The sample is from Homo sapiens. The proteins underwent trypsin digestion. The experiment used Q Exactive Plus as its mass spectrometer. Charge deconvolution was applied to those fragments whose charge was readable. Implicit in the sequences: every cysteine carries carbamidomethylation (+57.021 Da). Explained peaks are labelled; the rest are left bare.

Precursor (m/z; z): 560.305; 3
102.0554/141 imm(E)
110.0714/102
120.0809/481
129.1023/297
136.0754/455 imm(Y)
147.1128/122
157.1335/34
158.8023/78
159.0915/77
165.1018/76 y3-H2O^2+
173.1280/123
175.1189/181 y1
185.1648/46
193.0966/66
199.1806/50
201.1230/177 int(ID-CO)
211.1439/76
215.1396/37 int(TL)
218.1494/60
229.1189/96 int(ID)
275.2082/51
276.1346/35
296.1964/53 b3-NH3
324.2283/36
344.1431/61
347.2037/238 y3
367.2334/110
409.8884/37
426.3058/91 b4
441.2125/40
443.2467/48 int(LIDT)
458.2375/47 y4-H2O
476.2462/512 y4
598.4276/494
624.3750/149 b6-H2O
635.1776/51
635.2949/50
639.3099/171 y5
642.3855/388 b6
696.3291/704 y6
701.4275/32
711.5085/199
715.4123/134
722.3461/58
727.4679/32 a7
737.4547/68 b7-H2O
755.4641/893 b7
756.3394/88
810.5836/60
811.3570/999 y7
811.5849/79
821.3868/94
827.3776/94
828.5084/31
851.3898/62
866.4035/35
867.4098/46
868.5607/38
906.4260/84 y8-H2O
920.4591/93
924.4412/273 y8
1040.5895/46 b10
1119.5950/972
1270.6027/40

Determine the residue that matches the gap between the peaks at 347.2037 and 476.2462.
The interval measures 129.0425 and matches glutamate (E), residue mass 129.0426.

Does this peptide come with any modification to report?
None.

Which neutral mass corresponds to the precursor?
1677.893 Da = 3 × (m/z − 1.00728).

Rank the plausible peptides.
1. KALIDTLLDGYETAR, near certain